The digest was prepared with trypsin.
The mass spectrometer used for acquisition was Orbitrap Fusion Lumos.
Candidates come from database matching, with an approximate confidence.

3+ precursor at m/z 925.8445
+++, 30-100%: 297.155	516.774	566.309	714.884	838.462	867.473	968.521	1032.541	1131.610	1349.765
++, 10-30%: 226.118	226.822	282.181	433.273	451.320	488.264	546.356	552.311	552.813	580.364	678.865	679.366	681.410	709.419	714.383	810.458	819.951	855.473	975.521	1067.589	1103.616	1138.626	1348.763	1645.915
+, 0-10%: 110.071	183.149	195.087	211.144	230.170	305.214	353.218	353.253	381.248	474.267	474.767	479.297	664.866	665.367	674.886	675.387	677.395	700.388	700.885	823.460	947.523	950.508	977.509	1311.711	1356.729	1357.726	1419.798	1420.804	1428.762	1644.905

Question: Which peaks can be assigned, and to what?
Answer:
imm. H: 110.07
internal PL-CO: 183.15
internal HG: 195.09
internal PL: 211.14
internal PQ: 226.12
internal APL: 282.18
internal PQA: 297.16
intact tag: 305.21
internal APLA: 353.22
internal PLAV: 381.25
b1: 433.27
y1: 451.32
b5(2+): 488.26
b6(2+): 516.77
b2: 546.36
b7(2+): 566.31
y2: 580.36
y10(2+): 674.89
y10(2+)+i: 675.39
b9(2+): 678.87
b9(2+)+i: 679.37
y3: 681.41
b3: 709.42
b10(2+): 714.38
b10(2+)+i: 714.88
y4: 810.46
b4: 838.46
y5: 867.47
a5: 947.52
y6-H2O: 950.51
y6: 968.52
b5: 975.52
b6: 1032.54
y7: 1067.59
a7: 1103.62
b7: 1131.61
y8: 1138.63
y10: 1348.76
y10+i: 1349.77
b9: 1356.73
y11: 1419.80
y11+i: 1420.80
y13: 1644.91

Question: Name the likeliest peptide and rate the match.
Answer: (+304.21)-QIYEHGVPQAPLAVTGETEK(+304.21) (almost certain, 99%)

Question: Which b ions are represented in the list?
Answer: b1, b2, b3, b4, b5, b6, b7, b9 and b10.